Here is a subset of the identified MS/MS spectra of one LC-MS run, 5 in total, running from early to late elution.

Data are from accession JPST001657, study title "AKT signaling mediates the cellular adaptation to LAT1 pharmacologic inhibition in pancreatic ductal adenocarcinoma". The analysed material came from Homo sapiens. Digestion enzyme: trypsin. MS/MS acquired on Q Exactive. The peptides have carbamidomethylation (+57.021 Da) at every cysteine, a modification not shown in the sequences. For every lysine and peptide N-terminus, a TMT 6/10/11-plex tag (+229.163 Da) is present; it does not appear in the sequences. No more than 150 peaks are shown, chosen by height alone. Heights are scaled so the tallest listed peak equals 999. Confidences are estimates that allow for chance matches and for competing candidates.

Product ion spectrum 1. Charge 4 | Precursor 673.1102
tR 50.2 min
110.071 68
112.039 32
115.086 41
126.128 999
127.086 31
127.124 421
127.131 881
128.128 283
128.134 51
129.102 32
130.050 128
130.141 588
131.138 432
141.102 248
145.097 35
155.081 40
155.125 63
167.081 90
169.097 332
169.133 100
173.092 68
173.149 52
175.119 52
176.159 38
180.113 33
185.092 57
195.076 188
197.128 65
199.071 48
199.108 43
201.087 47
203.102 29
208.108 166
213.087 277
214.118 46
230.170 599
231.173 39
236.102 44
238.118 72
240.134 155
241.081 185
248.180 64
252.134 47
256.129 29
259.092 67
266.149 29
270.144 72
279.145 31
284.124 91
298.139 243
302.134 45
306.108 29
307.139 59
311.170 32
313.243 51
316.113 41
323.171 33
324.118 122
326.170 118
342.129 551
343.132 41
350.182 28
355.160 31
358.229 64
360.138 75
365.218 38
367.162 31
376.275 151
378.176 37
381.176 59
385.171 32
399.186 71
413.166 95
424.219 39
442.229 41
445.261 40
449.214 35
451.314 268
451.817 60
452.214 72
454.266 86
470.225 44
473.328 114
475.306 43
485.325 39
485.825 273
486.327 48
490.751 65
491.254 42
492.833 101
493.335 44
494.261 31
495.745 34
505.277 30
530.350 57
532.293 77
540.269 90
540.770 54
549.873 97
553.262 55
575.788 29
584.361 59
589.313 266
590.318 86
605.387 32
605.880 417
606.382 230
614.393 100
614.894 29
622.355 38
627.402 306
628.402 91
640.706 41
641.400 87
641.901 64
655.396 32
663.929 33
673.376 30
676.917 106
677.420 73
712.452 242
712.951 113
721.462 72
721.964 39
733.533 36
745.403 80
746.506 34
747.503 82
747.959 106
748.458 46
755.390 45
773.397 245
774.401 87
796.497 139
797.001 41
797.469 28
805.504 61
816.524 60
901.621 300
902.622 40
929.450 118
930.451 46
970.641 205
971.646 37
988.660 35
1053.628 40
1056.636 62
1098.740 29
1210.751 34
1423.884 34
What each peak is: 126.128 is tag reporter; 127.124 is tag reporter; 127.131 is tag reporter; 128.128 is tag reporter; 128.134 is tag reporter; 130.141 is tag reporter; 131.138 is tag reporter; 214.118 is int AAA; 230.170 is intact tag; 231.173 is intact tag isotope; 240.134 is int PAA; 252.134 is int PGP; 298.139 is int APE; 311.170 is int PAAA; 358.229 is b1; 376.275 is y1; 445.261 is b2; 473.328 is y2; 492.833 is y5++; 493.335 is y5++ isotope; 530.350 is y3; 532.293 is b3; 584.361 is int PEK; 589.313 is b4; 590.318 is b4 isotope; 605.880 is y7++; 606.382 is y7++ isotope; 627.402 is y4; 628.402 is y4 isotope; 641.400 is y8++; 641.901 is y8++ isotope; 655.396 is int APEK; 676.917 is y9++; 677.420 is y9++ isotope; 745.403 is a6; 747.959 is y11++; 748.458 is y11++ isotope; 755.390 is b6-H2O; 773.397 is b6; 774.401 is b6 isotope; 929.450 is b8-H3PO4; 930.451 is b8-H3PO4 isotope; 1210.751 is y7
Candidates, best first:
  QSSGPSSS[Phospho]PAAAAAPEKPGPK [85%]
  QSSGPSS[Phospho]SPAAAAAPEKPGPK [15%]
Modifications: phosphorylation on S8
Theoretical neutral mass: 2688.4092 Da
Protein match: CAP-Gly domain-containing linker protein 2 (CLIP2, Q9UDT6)
Residues the ladder does not order: P5-S6, S7-A10, P15-E16

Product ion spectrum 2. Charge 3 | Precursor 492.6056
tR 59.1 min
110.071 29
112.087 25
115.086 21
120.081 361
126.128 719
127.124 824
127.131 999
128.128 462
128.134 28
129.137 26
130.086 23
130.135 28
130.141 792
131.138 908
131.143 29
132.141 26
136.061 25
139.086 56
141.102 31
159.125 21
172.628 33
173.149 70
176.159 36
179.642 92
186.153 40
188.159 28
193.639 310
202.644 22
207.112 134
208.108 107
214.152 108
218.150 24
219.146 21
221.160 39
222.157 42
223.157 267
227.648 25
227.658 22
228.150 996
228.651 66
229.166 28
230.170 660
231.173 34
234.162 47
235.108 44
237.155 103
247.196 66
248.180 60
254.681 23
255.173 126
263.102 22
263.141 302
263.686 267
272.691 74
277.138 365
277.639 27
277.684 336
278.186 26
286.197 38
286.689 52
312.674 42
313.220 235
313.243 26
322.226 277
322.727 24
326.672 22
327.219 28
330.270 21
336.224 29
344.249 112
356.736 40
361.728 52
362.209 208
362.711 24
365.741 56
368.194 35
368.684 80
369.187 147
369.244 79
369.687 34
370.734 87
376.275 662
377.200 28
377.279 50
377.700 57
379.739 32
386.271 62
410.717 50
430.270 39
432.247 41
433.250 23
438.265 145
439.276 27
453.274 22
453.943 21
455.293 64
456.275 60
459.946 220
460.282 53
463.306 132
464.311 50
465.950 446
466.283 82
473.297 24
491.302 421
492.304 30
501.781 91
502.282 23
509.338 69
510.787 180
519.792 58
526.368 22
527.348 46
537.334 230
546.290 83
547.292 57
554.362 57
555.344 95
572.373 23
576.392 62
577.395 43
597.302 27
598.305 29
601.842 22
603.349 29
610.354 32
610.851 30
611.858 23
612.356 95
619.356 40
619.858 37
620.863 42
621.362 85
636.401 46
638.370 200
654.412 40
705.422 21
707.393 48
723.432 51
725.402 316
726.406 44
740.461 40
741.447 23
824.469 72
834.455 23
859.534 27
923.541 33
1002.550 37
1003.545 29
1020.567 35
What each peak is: 112.087 is R-NH3 immonium; 120.081 is F immonium; 126.128 is tag reporter; 127.124 is tag reporter; 127.131 is tag reporter; 128.128 is tag reporter; 128.134 is tag reporter; 129.137 is tag reporter; 130.135 is tag reporter; 130.141 is tag reporter; 131.138 is tag reporter; 131.143 is tag reporter; 132.141 is tag reporter isotope; 193.639 is b1++; 228.150 is b2-H3PO4++; 228.651 is b2-H3PO4++ isotope; 230.170 is intact tag; 231.173 is intact tag isotope; 277.138 is b2++; 277.639 is b2++ isotope; 277.684 is b3-H3PO4++; 278.186 is b3-H3PO4++ isotope; 326.672 is b3++; 327.219 is b4-H3PO4++; 370.734 is b5-H3PO4++; 376.275 is y1; 377.279 is y1 isotope; 386.271 is b1; 410.717 is b5-H2O++; 455.293 is b2-H3PO4; 459.946 is p-H3PO4+++; 460.282 is p-H3PO4+++ isotope; 501.781 is b7-H3PO4++; 502.282 is b7-H3PO4++ isotope; 554.362 is b3-H3PO4; 638.370 is y3; 707.393 is y4-H2O; 725.402 is y4; 726.406 is y4 isotope; 740.461 is b5-H3PO4; 824.469 is y5; 923.541 is y6; 1002.550 is b7-H3PO4; 1003.545 is b7-H3PO4 isotope
Candidates, best first:
  RS[Phospho]VVSFDK [95%]
Modifications: phosphorylation on S2
Theoretical neutral mass: 1474.7951 Da
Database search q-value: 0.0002
Protein match: Scaffold attachment factor B1 (SAFB, Q15424)
Residues the ladder does not order: F6-D7

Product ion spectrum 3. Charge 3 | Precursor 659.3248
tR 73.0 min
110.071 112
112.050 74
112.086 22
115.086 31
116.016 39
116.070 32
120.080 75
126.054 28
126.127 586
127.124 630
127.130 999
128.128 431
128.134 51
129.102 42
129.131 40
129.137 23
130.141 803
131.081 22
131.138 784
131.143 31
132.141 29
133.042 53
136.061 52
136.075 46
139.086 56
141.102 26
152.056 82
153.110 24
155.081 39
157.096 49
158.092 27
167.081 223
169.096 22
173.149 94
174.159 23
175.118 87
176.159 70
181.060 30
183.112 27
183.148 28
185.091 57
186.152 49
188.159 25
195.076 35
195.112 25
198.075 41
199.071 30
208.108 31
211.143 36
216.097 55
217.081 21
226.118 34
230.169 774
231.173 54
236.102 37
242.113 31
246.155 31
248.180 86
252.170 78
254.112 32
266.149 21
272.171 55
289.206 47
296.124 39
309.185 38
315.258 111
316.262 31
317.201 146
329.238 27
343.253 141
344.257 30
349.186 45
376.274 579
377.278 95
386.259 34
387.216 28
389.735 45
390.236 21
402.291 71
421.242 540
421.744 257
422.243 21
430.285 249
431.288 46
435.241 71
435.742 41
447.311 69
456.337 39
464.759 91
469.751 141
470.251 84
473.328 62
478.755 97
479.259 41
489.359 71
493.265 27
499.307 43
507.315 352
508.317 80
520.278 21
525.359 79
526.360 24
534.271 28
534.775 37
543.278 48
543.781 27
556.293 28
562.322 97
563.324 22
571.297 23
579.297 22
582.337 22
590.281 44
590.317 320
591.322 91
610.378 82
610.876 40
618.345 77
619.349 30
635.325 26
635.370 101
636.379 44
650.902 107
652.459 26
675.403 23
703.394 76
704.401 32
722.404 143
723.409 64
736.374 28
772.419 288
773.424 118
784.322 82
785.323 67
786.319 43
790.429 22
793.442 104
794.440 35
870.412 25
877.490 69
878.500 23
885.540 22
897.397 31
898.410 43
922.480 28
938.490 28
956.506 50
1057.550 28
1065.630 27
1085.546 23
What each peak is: 126.127 is tag reporter; 127.124 is tag reporter; 127.130 is tag reporter; 128.128 is tag reporter; 128.134 is tag reporter; 129.131 is tag reporter; 129.137 is tag reporter; 130.141 is tag reporter; 131.138 is tag reporter; 131.143 is tag reporter; 132.141 is tag reporter isotope; 133.042 is C(cam) immonium; 230.169 is intact tag; 231.173 is intact tag isotope; 289.206 is a1; 317.201 is b1; 376.274 is y1; 377.278 is y1 isotope; 402.291 is a2; 430.285 is b2; 431.288 is b2 isotope; 507.315 is y2; 508.317 is y2 isotope; 562.322 is a3; 563.324 is a3 isotope; 590.317 is b3; 591.322 is b3 isotope; 618.345 is y3-NH3; 619.349 is y3-NH3 isotope; 635.370 is y3; 636.379 is y3 isotope; 675.403 is a4; 703.394 is b4; 704.401 is b4 isotope; 722.404 is y4; 723.409 is y4 isotope; 772.419 is b5-H3PO4; 773.424 is b5-H3PO4 isotope; 793.442 is y5; 794.440 is y5 isotope; 922.480 is y6; 956.506 is b7-H3PO4; 1085.546 is b8-H3PO4
Candidates, best first:
  SLCLS[Phospho]PSEASQMK [99%]
Modifications: phosphorylation on S5
Theoretical neutral mass: 1974.9561 Da
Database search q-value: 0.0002
Protein match: Anaphase-promoting complex subunit 1 (ANAPC1, Q9H1A4)
Residues the ladder does not order: S5-S7

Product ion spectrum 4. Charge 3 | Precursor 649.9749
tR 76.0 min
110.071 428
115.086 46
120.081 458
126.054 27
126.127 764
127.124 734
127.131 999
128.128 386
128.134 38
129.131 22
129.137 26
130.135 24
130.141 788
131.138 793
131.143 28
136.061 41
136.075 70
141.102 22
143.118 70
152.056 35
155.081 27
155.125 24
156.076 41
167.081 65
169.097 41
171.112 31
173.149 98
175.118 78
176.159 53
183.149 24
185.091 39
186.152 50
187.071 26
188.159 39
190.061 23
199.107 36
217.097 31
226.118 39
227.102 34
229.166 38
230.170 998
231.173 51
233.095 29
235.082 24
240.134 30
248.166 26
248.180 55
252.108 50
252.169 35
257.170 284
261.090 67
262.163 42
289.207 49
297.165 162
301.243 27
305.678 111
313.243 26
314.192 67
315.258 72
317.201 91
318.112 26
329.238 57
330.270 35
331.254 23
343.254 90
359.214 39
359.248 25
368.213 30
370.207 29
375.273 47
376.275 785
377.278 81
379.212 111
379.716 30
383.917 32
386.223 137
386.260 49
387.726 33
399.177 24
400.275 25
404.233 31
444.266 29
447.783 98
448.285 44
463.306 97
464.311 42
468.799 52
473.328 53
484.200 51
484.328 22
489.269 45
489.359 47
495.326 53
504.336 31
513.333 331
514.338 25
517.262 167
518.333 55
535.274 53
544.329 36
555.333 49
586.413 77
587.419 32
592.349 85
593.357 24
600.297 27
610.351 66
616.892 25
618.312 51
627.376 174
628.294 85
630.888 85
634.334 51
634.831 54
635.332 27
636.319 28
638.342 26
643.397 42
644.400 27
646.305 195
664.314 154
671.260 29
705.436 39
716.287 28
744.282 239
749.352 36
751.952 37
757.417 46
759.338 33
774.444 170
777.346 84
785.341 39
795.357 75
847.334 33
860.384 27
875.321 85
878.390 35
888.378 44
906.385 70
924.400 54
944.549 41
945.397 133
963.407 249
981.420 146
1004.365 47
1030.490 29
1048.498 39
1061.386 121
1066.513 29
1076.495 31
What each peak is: 110.071 is H immonium; 120.081 is F immonium; 126.127 is tag reporter; 127.124 is tag reporter; 127.131 is tag reporter; 128.128 is tag reporter; 128.134 is tag reporter; 129.131 is tag reporter; 129.137 is tag reporter; 130.135 is tag reporter; 130.141 is tag reporter; 131.138 is tag reporter; 131.143 is tag reporter; 143.118 is int GI-CO; 171.112 is int GI; 187.071 is int EG; 230.170 is intact tag; 231.173 is intact tag isotope; 233.095 is int ME-CO; 252.108 is int NH; 257.170 is y2++; 261.090 is int ME; 289.207 is a1; 305.678 is y3-NH3++; 314.192 is y3++; 317.201 is b1; 318.112 is int MEG; 359.248 is y1-NH3; 376.275 is y1; 377.278 is y1 isotope; 379.212 is y4-NH3++; 379.716 is y4-NH3++ isotope; 386.223 is b2-H3PO4; 387.726 is y4++; 399.177 is int FNH; 444.266 is y5++; 484.200 is b2; 495.326 is y2-H2O; 513.333 is y2; 514.338 is y2 isotope; 517.262 is b3-H3PO4; 610.351 is y3-NH3; 627.376 is y3; 646.305 is b4-H3PO4; 716.287 is a4; 744.282 is b4; 757.417 is y4-NH3; 774.444 is y4; 777.346 is b5-H3PO4; 875.321 is b5; 906.385 is b6-H3PO4; 944.549 is y6; 963.407 is b7-H3PO4; 1004.365 is b6; 1061.386 is b7; 1076.495 is b8-H3PO4
Candidates, best first:
  SS[Phospho]MEMEGIFNHK [95%]
Modifications: phosphorylation on S2
Theoretical neutral mass: 1946.9037 Da
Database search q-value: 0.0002
Protein match: Triple functional domain protein (TRIO, O75962)
Residues the ladder does not order: M3-E4

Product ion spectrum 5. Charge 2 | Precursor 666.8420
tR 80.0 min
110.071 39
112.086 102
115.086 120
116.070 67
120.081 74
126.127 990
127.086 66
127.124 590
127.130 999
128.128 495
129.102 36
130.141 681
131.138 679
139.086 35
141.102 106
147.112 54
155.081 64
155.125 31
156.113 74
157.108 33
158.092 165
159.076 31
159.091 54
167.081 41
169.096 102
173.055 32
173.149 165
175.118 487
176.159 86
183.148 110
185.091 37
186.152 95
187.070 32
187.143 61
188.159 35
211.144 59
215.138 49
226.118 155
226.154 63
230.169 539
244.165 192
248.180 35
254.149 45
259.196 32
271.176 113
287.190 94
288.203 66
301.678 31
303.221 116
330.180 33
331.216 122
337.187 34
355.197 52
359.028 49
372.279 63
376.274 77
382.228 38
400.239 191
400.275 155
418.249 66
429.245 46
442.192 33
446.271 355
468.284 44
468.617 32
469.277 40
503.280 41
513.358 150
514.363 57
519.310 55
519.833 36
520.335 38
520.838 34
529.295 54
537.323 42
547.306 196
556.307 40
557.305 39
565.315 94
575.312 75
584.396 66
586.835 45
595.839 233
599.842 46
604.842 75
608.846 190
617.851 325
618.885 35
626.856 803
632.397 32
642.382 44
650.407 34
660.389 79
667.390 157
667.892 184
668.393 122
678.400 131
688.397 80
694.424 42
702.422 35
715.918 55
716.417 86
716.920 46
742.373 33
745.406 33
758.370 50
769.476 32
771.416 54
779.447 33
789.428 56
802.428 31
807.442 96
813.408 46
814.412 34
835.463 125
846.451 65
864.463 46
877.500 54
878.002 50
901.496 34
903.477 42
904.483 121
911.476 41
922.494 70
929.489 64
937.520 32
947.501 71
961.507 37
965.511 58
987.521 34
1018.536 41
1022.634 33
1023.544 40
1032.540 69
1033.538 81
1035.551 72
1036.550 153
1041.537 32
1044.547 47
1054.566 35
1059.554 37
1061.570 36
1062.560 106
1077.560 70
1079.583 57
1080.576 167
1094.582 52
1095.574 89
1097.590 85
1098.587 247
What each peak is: 112.086 is R-NH3 immonium; 120.081 is F immonium; 126.127 is tag reporter; 127.124 is tag reporter; 127.130 is tag reporter; 128.128 is tag reporter; 130.141 is tag reporter; 131.138 is tag reporter; 157.108 is y1-H2O; 158.092 is y1-NH3; 175.118 is y1; 230.169 is intact tag; 271.176 is y2-NH3; 288.203 is y2; 303.221 is a1; 331.216 is b1; 400.239 is b2-H3PO4; 429.245 is y4-NH3; 446.271 is y4; 547.306 is b3-H3PO4; 575.312 is y5; 617.851 is p-H3PO4++; 660.389 is b4-H3PO4; 688.397 is y6; 758.370 is b4; 789.428 is b5-H3PO4; 835.463 is y7; 846.451 is b6-H3PO4; 904.483 is y8-H3PO4; 947.501 is b7-H3PO4
Candidates, best first:
  TS[Phospho]FLEGTLR [98%]
Modifications: phosphorylation on S2
Theoretical neutral mass: 1331.6689 Da
Protein match: Unconventional myosin-X (MYO10, Q9HD67)
Residues the ladder does not order: G6-T7